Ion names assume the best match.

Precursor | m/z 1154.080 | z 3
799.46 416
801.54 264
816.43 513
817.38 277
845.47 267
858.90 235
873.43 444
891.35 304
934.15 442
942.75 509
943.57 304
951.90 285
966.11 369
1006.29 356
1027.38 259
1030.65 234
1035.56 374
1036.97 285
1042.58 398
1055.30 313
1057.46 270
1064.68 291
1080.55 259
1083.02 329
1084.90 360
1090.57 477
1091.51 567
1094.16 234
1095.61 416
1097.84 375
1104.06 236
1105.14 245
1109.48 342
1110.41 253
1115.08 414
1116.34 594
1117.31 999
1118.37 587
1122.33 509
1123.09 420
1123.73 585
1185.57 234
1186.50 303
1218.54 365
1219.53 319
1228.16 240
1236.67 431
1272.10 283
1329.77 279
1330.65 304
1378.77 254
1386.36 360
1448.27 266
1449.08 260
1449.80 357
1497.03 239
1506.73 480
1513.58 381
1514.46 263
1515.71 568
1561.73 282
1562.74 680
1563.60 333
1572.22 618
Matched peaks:
y7 891.35
y8 +D 1006.29
b9 816.43
b10 +G 873.43
b12 +PS 1057.46
b13 +Q 1185.57
b15 +GS 1329.77
b19(2+) 801.54
b26(2+) 1228.16
b24-H2O(2+) 1104.06
a10 845.47
y10 or b27-H3PO4(2+) 1236.67
b9 isotope 817.38
Candidate: FPSGNQGGAGPSQGSGGGTGGS[Phospho]VY[Phospho]TEDNDDDLY[Phospho]G, 35% / FPSGNQGGAGPSQGSGGGTGGSVY[Phospho]T[Phospho]EDNDDDLY[Phospho]G, 10% / FPSGNQGGAGPSQGSGGGTGGS[Phospho]VY[Phospho]T[Phospho]EDNDDDLYG, 10% / FPSGNQGGAGPSQGSGGGTGGS[Phospho]VYT[Phospho]EDNDDDLY[Phospho]G, 5% / anything else, 40%
Neutral mass: 3459.218 Da

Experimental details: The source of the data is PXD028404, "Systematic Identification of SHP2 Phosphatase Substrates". This one is from Homo sapiens. Conditions of this sample: strain: HEK293 SHP2 knockout; material: cells; genotype: SHP2 C459S/D425A substrate-trapping mutant; treatment: EGF; extract: SHP2 substrate-trap immunoprecipitation, PolyMAC phosphopeptide enrichment. The proteins had been digested by trypsin. Data were collected with CID fragmentation on LTQ Orbitrap Velos. Fragment m/z values are accurate only to about 0.5.